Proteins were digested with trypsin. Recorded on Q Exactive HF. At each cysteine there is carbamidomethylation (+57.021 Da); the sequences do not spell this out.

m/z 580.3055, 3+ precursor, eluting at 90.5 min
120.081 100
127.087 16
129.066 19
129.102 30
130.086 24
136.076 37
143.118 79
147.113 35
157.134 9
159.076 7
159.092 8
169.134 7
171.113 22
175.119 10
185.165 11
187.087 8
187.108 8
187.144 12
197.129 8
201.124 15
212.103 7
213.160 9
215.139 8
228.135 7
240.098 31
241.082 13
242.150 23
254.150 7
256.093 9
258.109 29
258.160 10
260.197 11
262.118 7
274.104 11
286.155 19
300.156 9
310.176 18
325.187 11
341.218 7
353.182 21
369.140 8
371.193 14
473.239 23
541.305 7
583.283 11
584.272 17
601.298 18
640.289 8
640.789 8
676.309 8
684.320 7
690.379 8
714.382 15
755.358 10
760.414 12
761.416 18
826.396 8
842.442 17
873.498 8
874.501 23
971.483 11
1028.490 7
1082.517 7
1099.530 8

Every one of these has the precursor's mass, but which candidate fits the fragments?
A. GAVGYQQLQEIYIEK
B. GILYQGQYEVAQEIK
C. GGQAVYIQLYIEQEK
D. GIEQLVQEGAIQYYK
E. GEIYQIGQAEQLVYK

D: GIEQLVQEGAIQYYK. For the b and y ions, the match counts are 3 for A, 4 for B, 1 for C, 9 for D and 3 for E.

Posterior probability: 0.99
Peak assignments:
129.102 y1-H2O+
130.086 y1-NH3+
136.076 imm(Y)
143.118 a2+
147.113 y1+
171.113 b2+
240.098 internal EGA-H2O
242.150 internal GAI
258.109 internal EGA
300.156 b3+
310.176 y2+
341.218 internal QLV
353.182 internal IEQ-H2O
371.193 internal IEQ
473.239 y3+
584.272 y4-NH3+
601.298 y4+
714.382 y5+
842.442 y7+
971.483 y8+
1082.517 y9-NH3+